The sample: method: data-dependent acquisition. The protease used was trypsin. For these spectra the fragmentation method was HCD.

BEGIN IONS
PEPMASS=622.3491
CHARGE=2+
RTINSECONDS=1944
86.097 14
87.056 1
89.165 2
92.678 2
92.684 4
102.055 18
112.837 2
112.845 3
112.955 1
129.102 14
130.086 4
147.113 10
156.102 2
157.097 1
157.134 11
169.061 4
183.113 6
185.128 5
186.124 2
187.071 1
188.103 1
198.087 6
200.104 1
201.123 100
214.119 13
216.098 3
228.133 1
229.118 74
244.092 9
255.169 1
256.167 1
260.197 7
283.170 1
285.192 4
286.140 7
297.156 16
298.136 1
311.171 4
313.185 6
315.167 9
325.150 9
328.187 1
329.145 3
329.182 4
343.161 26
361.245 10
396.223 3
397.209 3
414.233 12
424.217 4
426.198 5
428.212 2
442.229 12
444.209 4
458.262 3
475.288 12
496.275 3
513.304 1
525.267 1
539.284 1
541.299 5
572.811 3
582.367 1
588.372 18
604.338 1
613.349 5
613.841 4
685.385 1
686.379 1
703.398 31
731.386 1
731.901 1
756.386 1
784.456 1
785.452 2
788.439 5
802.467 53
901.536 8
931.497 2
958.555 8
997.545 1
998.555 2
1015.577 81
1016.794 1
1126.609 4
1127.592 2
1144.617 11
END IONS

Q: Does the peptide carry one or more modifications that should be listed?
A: No, nothing to report.

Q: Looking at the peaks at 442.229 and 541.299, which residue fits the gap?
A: Gap of 99.070 observed, consistent with residue mass 99.068 for valine (V).

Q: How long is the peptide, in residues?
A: Its length is 12 residues.

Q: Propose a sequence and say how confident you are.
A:
- VEGGVVDLNTLK, probability 0.99

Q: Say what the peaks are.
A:
  86.097 immonium L/I
  87.056 immonium N
  102.055 immonium E
  129.102 y1-H2O
  130.086 y1-NH3
  147.113 y1
  157.097 GV internal
  169.061 EG-H2O internal
  187.071 EG internal
  188.103 NT-CO internal
  198.087 NT-H2O internal
  201.123 a2
  214.119 GGV internal
  216.098 NT internal
  228.133 LN internal
  229.118 b2
  244.092 EGG internal
  256.167 GVV internal
  260.197 y2
  286.140 b3
  311.171 LNT-H2O internal
  313.185 GGVV internal
  315.167 a4
  325.150 b4-H2O
  328.187 VDL internal
  329.182 LNT internal
  343.161 b4
  361.245 y3
  414.233 a5
  424.217 b5-H2O
  442.229 b5
  444.209 DLNT internal
  458.262 y4-NH3
  475.288 y4
  513.304 a6
  541.299 b6
  572.811 y11 2+
  588.372 y5
  613.349 p-H2O 2+
  613.841 p-NH3 2+
  685.385 y6-H2O
  703.398 y6
  784.456 y7-H2O
  802.467 y7
  901.536 y8
  958.555 y9
  998.555 y10-NH3
  1015.577 y10
  1126.609 y11-H2O
  1127.592 y11-NH3
  1144.617 y11

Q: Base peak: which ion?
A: It is a2 at m/z 201.123: the first 2 residues (VE), charge 1+, minus CO.